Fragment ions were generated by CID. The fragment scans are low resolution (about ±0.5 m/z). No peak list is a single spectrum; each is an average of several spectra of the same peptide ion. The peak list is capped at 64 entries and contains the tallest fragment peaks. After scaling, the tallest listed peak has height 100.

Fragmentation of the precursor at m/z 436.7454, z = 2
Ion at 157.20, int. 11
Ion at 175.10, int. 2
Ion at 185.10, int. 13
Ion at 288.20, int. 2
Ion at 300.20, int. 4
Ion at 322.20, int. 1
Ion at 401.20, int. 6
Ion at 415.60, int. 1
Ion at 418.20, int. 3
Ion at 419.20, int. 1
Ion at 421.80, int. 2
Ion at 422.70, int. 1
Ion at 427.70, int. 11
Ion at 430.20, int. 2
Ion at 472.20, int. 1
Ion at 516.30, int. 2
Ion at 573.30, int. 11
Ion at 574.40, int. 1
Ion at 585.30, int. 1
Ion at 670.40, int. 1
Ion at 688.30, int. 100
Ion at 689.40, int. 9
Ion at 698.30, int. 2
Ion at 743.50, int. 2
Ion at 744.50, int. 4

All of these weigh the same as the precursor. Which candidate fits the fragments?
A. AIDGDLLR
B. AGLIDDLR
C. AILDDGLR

The answer is AIDGDLLR, option A.

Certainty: secure
Labelled peaks:
y6	688.30
b2	185.10
y5	573.30
a2	157.20
p-H2O^2	427.70
y6 iso1	689.40
b3	300.20
b7	698.30
y2	288.20
y4	516.30
y1	175.10
b5	472.20
b6	585.30
y5 iso1	574.40